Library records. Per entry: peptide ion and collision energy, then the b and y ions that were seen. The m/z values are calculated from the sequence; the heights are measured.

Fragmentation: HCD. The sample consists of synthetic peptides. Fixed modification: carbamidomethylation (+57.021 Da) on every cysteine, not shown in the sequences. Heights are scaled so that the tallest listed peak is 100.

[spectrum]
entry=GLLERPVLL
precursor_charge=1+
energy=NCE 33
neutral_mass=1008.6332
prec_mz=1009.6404
mz | Int. | annotation
569.341 | 100 | b5
597.408 | 36 | y5
441.307 | 33 | y4
284.197 | 27 | b3
878.546 | 25 | b8
245.186 | 10 | y2
413.239 | 9 | b4
171.113 | 9 | b2

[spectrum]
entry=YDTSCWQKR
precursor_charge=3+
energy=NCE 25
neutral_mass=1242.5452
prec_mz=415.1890
mz | Int. | annotation
540.748 | 100 | y8^2
483.235 | 79 | y7^2
432.711 | 28 | y6^2
389.195 | 13 | y5^2
279.098 | 10 | b2
617.352 | 10 | y4
777.382 | 8 | y5
431.272 | 6 | y3
175.119 | 6 | y1
864.414 | 6 | y6
303.214 | 4 | y2
309.180 | 1 | y4^2
380.145 | 1 | b3
627.208 | 1 | b5
152.111 | 1 | y2^2

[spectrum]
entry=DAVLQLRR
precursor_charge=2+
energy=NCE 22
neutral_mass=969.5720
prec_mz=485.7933
mz | Int. | annotation
428.280 | 100 | y7^2
175.119 | 19 | y1
796.468 | 15 | b7
286.140 | 10 | b3
187.071 | 6 | b2
399.224 | 4 | b4
343.227 | 4 | y5^2
392.761 | 3 | y6^2
572.363 | 2 | y4
685.447 | 1 | y5

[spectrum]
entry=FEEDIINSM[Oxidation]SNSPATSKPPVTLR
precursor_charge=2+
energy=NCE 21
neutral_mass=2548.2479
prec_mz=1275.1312
mz | Int. | annotation
682.425 | 100 | y6
1015.041 | 27 | y19^2
1166.689 | 19 | y11
1867.838 | 17 | b17
1137.076 | 13 | y21^2
634.272 | 12 | b5
958.499 | 11 | y18^2
175.119 | 9 | y1
1383.573 | 7 | b12
810.520 | 7 | y7
389.251 | 7 | y3
897.552 | 7 | y8
998.599 | 7 | y9
901.957 | 6 | y17^2
585.372 | 6 | y5

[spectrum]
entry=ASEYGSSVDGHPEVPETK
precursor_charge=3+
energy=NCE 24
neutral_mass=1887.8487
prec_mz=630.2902
mz | Int. | annotation
719.844 | 100 | y14^2
801.376 | 71 | y15^2
691.333 | 24 | y13^2
865.897 | 22 | y16^2
647.817 | 22 | y12^2
288.119 | 20 | b3
159.076 | 17 | b2
474.256 | 13 | y4
799.420 | 12 | y7
248.160 | 12 | y2
554.767 | 11 | y10^2
604.301 | 10 | y11^2
147.113 | 7 | y1
451.182 | 7 | b4
497.254 | 5 | y9^2
909.413 | 5 | y17^2
400.213 | 3 | y7^2
993.500 | 2 | y9
573.324 | 2 | y5
508.204 | 2 | b5
1108.527 | 1 | y10
468.743 | 1 | y8^2
545.725 | 1 | b11^2